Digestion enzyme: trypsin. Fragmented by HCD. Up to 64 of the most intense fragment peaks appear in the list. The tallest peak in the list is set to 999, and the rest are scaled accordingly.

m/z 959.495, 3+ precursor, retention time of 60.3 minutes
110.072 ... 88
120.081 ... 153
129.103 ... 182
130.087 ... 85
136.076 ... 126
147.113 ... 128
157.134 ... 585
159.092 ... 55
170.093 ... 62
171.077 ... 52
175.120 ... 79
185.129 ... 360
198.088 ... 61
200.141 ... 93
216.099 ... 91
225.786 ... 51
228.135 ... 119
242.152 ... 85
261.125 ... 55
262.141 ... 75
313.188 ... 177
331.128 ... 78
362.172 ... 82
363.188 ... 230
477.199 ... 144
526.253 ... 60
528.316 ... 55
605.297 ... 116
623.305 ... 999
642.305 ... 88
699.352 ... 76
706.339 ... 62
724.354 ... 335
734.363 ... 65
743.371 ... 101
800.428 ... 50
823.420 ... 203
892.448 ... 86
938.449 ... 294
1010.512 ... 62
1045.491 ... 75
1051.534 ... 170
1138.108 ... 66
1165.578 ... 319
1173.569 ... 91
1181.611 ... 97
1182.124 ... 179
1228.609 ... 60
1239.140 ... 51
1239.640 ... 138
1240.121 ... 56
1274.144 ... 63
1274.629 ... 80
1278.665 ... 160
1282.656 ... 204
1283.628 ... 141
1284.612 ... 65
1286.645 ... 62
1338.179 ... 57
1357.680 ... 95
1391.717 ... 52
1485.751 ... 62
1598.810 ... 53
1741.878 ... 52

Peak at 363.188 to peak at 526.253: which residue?
Difference 163.065, in line with tyrosine (Y) (residue mass 163.063).

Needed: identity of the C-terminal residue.
Lysine, symbol K.

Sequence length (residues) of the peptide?
A total of 26 residues.

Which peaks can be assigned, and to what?
ion	m/z
y1	147.113
y2	262.141
y3	363.188
y4	526.253
y5	623.305
y6	724.354
y7	823.420
y8	938.449
y9	1051.534
y10	1165.578
y11	1278.665
y20^2	1138.108
y21^2	1181.611
y22^2	1239.140
y23^2	1282.656
b2	185.129
b3	313.188
b13	1357.680
b14	1485.751
b14^2	743.371
b15	1598.810
y1-H2O	129.103
y1-NH3	130.087
y5-H2O	605.297
y6-H2O	706.339
y23-NH3^2	1274.144
y24-NH3^2	1338.179
b14-H2O^2	734.363
a2	157.134
int(QS-H2O)	198.088
int(LN-CO)	200.141
int(QS)	216.099
int(LN)	228.135
int(LQ)	242.152
int(PY)	261.125
int(QSD)	331.128
int(TPY)	362.172
int(PYTD)	477.199
imm(Y)	136.076
y22^2 isotope	1239.640

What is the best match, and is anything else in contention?
ALQSDSGTVNRVEQLLNLDVTPYTDK (confident)

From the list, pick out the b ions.
b2, b3, b13, b14 and b15.

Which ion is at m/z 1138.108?
The peak at m/z 1138.108 belongs to y20^2, i.e. the last 20 residues (GTVNRVEQLLNLDVTPYTDK), charge 2+.